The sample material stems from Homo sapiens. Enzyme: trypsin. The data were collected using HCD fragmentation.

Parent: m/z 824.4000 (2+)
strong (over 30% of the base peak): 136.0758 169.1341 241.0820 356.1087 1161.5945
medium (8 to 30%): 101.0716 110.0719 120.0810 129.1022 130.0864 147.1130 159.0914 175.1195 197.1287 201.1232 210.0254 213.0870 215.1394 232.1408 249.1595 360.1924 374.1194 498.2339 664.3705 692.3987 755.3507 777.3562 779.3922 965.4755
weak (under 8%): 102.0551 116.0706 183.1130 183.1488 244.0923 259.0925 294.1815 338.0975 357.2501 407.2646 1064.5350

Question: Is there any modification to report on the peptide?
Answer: Yes (acetylation on the N-terminus).

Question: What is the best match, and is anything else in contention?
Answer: {"[+42.0106]-TDDIPVWDQEFLK": "98%"}

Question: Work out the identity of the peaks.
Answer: 101.0716 -> immonium Q; 102.0551 -> immonium E; 116.0706 -> a(1); 120.0810 -> immonium F; 129.1022 -> y(1)-H2O; 130.0864 -> y(1)-NH3; 147.1130 -> y(1); 159.0914 -> immonium W; 169.1341 -> int. PV-CO; 197.1287 -> int. PV; 241.0820 -> b(2)-H2O; 244.0923 -> int. DQ; 259.0925 -> b(2); 356.1087 -> b(3)-H2O; 374.1194 -> b(3); 407.2646 -> y(3); 498.2339 -> int. PVWD; 664.3705 -> y(5); 779.3922 -> y(6); 965.4755 -> y(7); 1064.5350 -> y(8); 1161.5945 -> y(9)